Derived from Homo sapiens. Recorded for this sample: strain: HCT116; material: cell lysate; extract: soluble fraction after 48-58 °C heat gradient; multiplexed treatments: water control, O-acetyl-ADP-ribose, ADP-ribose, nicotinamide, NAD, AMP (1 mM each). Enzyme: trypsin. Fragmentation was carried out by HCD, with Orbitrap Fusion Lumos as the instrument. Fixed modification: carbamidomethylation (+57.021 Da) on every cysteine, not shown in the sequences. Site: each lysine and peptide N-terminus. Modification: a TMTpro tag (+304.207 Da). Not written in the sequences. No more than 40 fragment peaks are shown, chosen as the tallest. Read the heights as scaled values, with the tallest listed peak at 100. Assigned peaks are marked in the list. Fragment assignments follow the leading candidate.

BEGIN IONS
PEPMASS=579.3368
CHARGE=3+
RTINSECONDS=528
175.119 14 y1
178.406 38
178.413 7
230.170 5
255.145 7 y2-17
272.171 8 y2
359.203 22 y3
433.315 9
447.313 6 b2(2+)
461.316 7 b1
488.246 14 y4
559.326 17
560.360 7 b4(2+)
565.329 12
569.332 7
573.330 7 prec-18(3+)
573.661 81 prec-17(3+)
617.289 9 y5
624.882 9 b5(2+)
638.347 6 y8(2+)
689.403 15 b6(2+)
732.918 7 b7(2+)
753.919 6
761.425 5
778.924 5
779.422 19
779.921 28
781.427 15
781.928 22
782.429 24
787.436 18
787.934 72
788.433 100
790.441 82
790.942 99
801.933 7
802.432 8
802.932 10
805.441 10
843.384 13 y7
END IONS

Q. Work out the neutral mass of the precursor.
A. 1734.989 Da, i.e. (m/z − 1.00728) × 3.

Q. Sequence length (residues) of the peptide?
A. 9 residues.

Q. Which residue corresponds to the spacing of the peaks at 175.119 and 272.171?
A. Gap of 97.052 observed, consistent with residue mass 97.053 for proline (P).

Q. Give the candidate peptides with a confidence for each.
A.
  RKPEEESPR, probability 0.99

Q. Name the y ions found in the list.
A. y1, y2, y3, y4, y5, y7 and y8.

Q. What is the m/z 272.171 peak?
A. m/z 272.171 represents y2, namely the last 2 residues (PR), charge 1+.